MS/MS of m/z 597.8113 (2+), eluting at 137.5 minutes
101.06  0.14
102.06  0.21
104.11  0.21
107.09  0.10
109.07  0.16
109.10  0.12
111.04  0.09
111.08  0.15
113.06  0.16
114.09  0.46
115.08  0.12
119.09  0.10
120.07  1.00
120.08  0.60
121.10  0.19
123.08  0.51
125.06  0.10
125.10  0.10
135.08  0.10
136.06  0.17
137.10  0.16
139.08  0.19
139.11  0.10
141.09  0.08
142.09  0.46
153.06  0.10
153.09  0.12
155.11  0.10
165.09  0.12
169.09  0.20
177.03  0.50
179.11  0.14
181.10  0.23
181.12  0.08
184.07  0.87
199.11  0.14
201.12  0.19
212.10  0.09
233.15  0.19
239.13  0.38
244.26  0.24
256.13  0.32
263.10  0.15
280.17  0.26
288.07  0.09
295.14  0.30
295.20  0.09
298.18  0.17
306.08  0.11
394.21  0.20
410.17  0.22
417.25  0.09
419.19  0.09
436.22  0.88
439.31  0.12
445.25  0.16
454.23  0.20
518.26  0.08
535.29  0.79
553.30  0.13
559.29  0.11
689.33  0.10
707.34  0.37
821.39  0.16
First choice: [Acetyl]-VNPTVFFDIT - very strong
PTMs: acetylation on the N-terminus; Calculated monoisotopic mass: 1193.5968 Da; Precursor mass error: +9.4 ppm; Intensity explained: 44%; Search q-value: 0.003; Species: Mus musculus; Measured neutral mass: 1193.608 Da; Order not shown by the fragments: P3-T4, F6-D8
Peak assignments: y1-H2O at 102.06, a1 at 114.09, y1 at 120.07, imm(F) at 120.08, b1 at 142.09, y2 at 233.15, b2 at 256.13, int. PTV-H2O at 280.17, int. PTV at 298.18, int. FFD at 410.17, b4-H2O at 436.22, int. PTVF at 445.25, b4 at 454.23, b5-H2O at 535.29, b5 at 553.30, int. PTVFFD at 707.34

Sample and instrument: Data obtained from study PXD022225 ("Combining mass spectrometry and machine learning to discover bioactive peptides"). Sample origin: Mus musculus. Sample conditions: material: brain; strain: C57BL/KS; genotype: Lepr db/+; health: lean control; time: age 15 weeks. Prep note: protease digestion skipped. Fragmented using HCD.